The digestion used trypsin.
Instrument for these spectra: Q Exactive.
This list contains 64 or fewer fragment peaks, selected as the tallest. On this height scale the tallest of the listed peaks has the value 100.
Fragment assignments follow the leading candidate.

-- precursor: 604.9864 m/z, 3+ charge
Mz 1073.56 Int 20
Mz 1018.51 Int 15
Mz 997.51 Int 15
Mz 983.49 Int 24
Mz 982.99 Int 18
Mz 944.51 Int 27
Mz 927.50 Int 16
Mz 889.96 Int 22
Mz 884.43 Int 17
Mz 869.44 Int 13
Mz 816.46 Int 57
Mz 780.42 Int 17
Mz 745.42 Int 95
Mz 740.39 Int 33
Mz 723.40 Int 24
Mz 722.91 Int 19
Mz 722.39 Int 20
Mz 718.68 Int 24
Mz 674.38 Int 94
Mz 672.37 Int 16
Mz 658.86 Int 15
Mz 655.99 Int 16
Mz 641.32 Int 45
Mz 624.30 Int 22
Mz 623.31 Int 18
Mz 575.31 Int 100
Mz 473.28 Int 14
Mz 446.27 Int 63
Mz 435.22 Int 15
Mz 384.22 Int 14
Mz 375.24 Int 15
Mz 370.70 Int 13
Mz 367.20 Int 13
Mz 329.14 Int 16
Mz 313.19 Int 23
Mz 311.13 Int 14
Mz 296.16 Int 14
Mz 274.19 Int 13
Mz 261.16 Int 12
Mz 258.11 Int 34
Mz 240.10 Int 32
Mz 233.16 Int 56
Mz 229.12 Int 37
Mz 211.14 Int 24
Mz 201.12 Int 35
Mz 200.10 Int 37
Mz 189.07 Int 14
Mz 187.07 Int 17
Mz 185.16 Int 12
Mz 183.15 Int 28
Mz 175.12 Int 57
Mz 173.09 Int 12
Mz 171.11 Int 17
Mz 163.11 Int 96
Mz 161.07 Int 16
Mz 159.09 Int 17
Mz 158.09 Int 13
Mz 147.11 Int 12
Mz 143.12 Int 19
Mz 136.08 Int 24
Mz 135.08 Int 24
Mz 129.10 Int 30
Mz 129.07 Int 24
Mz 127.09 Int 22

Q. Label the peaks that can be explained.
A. y1 +R 175.12, y2 +V 274.19, y3 +T 375.24, y4 +A 446.27, y5 +E 575.31, y6 +V 674.38, y7 +A 745.42, y8 +A 816.46, y9 +Q 944.51, y10 +E 1073.56, b2 +QA 200.10, b3 +I 313.19, b4 +A 384.22, b6 +QE 641.32, b7 +V 740.39, b8 +E 869.44, y1-NH3 158.09, b3-NH3 296.16, b4-NH3 367.20, b6-H2O 623.31, b6-NH3 624.30, int(AV-CO) 143.12, int(AV) 171.11, int(AT) 173.09, int(TV) 201.12, int(EV) 229.12, int(QE-H2O) 240.10, int(QE) 258.11, int(AQE-H2O) 311.13, int(AQE) 329.14

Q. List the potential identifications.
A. {"QAIAQEVEQAAVEATVR": "confident, 99%"}